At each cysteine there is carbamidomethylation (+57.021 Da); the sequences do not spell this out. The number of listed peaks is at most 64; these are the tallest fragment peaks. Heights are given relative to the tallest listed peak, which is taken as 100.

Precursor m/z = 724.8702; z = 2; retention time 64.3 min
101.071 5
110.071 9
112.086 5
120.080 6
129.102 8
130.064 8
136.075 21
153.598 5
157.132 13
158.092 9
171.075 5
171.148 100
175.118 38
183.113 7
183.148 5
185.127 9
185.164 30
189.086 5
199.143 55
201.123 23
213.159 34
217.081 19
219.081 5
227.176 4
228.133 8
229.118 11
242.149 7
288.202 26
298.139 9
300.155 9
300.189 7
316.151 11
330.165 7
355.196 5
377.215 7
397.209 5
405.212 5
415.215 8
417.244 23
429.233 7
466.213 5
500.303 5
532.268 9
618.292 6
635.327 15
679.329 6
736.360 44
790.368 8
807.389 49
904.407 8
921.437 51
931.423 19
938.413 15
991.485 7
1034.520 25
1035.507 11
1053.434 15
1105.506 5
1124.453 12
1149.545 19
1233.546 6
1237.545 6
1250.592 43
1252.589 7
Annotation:
mz,ion
175.118,y1+ +R
288.202,y2+ +I
417.244,y3+ +E
532.268,y4+ +D
679.329,y5+ +F
736.360,y6+ +G
807.389,y7+ +A
921.437,y8+ +N
1034.520,y9+ +L
1149.545,y10+ +D
1250.592,y11+ +T
199.143,b2+ +VV
300.189,b3+ +T
415.215,b4+ +D
158.092,y1-NH3+
790.368,y7-NH3+
904.407,y8-NH3+
397.209,b4-H2O+
171.148,a2+
183.113,int VT-H2O
189.086,int TD-CO
201.123,int VT
217.081,int TD
228.133,int LN
229.118,int DL
298.139,int VTD-H2O
316.151,int VTD
330.165,int TDL
429.233,int VTDL
112.086,imm R-NH3
120.080,imm F
Peptide candidates:
1) VVTDLNAGFDEIR	confident
PTMs: none | Elemental formula: C63H101N17O22 | Calculated monoisotopic mass: 1447.7307 Da | Precursor error: -3.4 ppm | Matched intensity: 67% | Bond coverage: 11 of 12 | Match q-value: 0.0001 | From protein: Putative 2-deoxycytidine 5-triphosphate deaminase (NITMOv2_4080, A0A0K2GHY9) | Location: 128-140 | Taxon: Nitrospira moscoviensis

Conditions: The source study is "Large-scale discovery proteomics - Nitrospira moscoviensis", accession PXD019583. The sample was prepared from Nitrospira moscoviensis. Experimental condition: run type: fraction series; strain: M-1; genome: NZ_CP011801.1; material: cells; medium: NOB mineral salts medium with nitrite; setting: membrane bioreactor, steady state; extract: soluble protein fraction, high pH reversed-phase fractionated; fraction: high pH fraction 4. Proteins were subjected to digestion with trypsin. Source instrument: Q Exactive.